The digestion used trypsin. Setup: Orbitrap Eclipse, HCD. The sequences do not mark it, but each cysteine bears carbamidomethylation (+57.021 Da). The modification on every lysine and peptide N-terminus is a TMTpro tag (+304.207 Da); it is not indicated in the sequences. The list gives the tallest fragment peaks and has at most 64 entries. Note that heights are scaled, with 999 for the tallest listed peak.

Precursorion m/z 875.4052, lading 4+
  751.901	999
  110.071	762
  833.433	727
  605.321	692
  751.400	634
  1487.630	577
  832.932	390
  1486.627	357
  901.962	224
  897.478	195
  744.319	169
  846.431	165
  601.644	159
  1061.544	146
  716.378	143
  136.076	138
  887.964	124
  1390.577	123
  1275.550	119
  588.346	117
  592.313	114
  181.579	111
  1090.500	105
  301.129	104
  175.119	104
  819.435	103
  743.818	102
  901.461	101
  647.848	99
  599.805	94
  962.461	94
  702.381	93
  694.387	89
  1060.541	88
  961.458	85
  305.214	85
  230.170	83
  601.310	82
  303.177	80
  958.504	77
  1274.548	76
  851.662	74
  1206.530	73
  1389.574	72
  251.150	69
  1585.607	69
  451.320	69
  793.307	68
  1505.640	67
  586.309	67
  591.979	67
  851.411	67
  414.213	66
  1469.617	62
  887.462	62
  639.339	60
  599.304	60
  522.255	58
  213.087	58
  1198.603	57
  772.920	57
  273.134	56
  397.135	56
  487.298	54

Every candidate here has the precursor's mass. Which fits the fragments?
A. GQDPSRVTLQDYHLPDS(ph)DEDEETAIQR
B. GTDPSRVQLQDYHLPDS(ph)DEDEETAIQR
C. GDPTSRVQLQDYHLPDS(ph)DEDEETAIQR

Choice A (GQDPSRVTLQDYHLPDS(ph)DEDEETAIQR). Matching b and y ions: 13 for A, 11 for B and 11 for C.

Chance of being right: 0.99
Peak labels: 175.119: y_1; 303.177: y_2; 487.298: y_4; 588.346: y_5; 846.431: y_7; 961.458: y_8; 1090.500: y_9; 605.321: b_3; 702.381: b_4; 751.400: b_11++; 832.932: b_12++; 901.461: b_13++; 601.310: b_13+++; 1274.548: y_11-H3PO4; 1389.574: y_12-H3PO4; 1486.627: y_13-H3PO4; 743.818: y_13-H3PO4++; 213.087: internal DP; 251.150: internal HL; 273.134: internal YH-CO; 301.129: internal YH; 414.213: internal YHL; 110.071: H immonium; 136.076: Y immonium; 305.214: tag ion; 601.644: b_13+++ iso1; 744.319: y_13-H3PO4++ iso1; 751.901: b_11++ iso1; 833.433: b_12++ iso1; 962.461: y_8 iso1; 1275.550: y_11-H3PO4 iso1; 1487.630: y_13-H3PO4 iso1